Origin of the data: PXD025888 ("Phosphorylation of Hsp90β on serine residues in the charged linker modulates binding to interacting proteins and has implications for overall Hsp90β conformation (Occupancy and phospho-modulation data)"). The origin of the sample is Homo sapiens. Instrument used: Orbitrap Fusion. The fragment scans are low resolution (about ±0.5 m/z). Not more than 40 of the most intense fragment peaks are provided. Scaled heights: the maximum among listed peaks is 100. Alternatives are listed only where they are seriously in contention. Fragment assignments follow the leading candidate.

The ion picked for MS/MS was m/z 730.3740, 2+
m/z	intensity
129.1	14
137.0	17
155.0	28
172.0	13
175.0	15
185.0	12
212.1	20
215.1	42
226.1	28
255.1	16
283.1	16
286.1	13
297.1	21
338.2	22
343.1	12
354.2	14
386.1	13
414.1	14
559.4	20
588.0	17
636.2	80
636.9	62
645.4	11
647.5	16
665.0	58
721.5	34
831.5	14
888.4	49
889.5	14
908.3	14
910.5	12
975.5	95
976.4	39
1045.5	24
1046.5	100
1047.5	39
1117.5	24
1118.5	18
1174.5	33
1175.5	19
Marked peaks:
155.0: y1+ +K[Label:13C(6)15N(2)]
645.4: y5+
831.5: y7+ +GE
888.4: y8+ +G
975.5: y9+ +S
1046.5: y10+ +A
1117.5: y11+ +A
559.4: y11++
1174.5: y12+ +G
636.2: y13++ +P
665.0: y14++ +G
286.1: b3+ +MGP
343.1: b4+ +G
414.1: b5+ +A
137.0: y1-H2O+
386.1: a5+
721.5: precursor-H2O++
889.5: y8+ 13C
976.4: y9+ 13C
1047.5: y10+ 13C
1118.5: y11+ 13C
1175.5: y12+ 13C
Candidate: MGPGAASGGER[Label:13C(6)15N(4)]PNLK[Label:13C(6)15N(2)] - 0.99
Formula: C47[13C]12H100N14[15N]6O20S
Mass error: -2.3 ppm
Backbone bonds with an ion: 10 of 14
Precursor neutral mass: 1458.733 Da
Order not shown by the fragments: G9-E10, R11-L14